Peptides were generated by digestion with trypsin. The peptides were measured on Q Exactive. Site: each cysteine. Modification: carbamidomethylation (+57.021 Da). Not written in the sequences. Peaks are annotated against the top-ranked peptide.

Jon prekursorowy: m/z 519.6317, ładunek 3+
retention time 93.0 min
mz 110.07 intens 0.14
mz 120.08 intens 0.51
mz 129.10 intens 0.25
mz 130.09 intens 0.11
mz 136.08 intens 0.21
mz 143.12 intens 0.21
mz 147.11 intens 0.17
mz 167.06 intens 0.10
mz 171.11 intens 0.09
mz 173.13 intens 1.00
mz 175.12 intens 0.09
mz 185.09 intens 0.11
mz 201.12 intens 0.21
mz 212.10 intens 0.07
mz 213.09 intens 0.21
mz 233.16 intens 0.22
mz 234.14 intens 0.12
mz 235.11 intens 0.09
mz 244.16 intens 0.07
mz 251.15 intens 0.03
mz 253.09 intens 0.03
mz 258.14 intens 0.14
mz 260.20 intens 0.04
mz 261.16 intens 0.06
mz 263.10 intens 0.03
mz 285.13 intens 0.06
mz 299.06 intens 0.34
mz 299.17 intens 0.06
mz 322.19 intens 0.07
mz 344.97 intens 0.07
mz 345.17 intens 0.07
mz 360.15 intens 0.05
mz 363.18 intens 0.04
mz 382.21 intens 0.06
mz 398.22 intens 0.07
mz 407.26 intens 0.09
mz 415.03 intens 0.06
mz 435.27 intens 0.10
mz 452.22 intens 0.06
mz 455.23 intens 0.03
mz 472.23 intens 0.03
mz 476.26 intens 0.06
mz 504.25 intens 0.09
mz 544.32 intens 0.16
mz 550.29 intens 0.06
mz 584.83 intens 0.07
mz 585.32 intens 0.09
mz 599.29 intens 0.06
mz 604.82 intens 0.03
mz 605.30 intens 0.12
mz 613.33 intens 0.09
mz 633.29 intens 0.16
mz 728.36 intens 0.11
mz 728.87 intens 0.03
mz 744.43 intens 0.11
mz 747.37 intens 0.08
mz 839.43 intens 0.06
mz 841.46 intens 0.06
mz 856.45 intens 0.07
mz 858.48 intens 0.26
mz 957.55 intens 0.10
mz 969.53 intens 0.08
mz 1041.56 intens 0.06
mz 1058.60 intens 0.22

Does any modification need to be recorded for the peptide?
No, none to report.

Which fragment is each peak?
ion	m/z
y1 +K	147.11
y2 +L	260.20
y3 +F	407.26
y4 +H	544.32
y6 +SL	744.43
y7 +N	858.48
y8 +V	957.55
y9 +T	1058.60
b2 +SL	201.12
b3 +G	258.14
y1-H2O	129.10
y1-NH3	130.09
y7-NH3	841.46
y10-H2O++	584.83
y10-NH3++	585.32
a2	173.13
int. LG-CO	143.12
int. LG	171.11
int. FL-CO	233.16
int. LH	251.15
int. FL	261.16
int. HF	285.13
int. GLQ	299.17
int. LHF	398.22
int. NSLH	452.22
immonium H	110.07
immonium F	120.08

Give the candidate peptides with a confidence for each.
SLGLQTVNSLHFLK (99%)

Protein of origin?
Ubiquinone biosynthesis monooxygenase COQ6, mitochondrial (MEDL_843, A0A8S3PNP3), residues 453 to 466.